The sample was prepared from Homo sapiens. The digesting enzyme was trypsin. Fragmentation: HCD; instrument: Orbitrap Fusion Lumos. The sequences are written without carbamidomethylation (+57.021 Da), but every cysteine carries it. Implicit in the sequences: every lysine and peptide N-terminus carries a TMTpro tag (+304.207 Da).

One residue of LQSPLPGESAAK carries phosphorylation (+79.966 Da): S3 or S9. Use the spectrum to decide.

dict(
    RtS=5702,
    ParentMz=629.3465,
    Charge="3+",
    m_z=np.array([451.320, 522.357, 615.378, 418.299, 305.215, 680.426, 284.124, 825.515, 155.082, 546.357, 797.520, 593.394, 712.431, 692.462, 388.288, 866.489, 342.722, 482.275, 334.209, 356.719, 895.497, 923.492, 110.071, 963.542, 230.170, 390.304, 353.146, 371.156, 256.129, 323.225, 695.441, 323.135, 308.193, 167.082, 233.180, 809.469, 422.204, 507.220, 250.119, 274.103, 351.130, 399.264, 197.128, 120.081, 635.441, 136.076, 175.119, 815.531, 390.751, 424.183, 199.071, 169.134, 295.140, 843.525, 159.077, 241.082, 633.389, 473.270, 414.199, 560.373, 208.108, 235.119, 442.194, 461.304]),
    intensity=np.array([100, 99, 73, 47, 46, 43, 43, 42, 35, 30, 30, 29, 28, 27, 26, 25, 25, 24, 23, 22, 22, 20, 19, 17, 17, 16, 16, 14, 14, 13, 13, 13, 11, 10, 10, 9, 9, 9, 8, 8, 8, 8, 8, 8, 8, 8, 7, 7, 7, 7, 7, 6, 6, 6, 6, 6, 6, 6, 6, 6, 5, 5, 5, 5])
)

The observation of y7(2+) at 482.275, y4 at 680.426 and y6 at 866.489 is consistent with S3 and inconsistent with S9. The site is S3, that is, LQS[+79.9663]PLPGESAAK.

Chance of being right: 0.99
What each peak is: PG internal = 155.08, SA internal = 159.08, GES internal = 274.10, PGE internal = 284.12, tag ion = 305.22, PGES internal = 371.16, a1 = 390.30, b1 = 418.30, PGESA internal = 442.19, y1 = 451.32, y7-H2O(2+) = 473.27, y7(2+) = 482.28, y2 = 522.36, b2 = 546.36, y3 = 593.39, b3-H3PO4 = 615.38, y4 = 680.43, b4-H3PO4 = 712.43, y5 = 809.47, b5-H3PO4 = 825.52, y6 = 866.49, a5 = 895.50, b5 = 923.49, y7 = 963.54